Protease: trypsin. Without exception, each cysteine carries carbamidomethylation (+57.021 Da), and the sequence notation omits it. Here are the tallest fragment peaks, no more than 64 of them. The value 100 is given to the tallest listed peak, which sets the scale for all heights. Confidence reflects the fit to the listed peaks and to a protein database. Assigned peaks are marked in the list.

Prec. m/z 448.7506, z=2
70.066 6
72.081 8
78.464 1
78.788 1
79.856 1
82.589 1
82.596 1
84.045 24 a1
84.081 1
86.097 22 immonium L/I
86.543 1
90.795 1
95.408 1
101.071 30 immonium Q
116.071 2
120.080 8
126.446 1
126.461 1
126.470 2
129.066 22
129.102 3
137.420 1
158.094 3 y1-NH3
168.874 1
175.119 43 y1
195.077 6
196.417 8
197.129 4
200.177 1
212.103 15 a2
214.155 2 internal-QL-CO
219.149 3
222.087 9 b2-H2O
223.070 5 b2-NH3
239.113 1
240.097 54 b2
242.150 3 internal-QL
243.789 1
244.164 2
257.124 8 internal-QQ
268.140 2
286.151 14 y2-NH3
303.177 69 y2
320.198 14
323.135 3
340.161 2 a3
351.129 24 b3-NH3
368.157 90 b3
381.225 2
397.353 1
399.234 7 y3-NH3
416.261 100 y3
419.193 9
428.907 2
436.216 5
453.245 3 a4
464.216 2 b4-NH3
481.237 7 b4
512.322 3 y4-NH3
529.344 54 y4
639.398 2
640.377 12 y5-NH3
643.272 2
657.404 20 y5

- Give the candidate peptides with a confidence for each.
  1) [Gln->pyro-Glu]-QQQLLQR (prob. 0.99)

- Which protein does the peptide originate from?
  TUG ubiquitin-like domain-containing protein (SMACR_04581, A0A8S9A758), residues 340 to 346.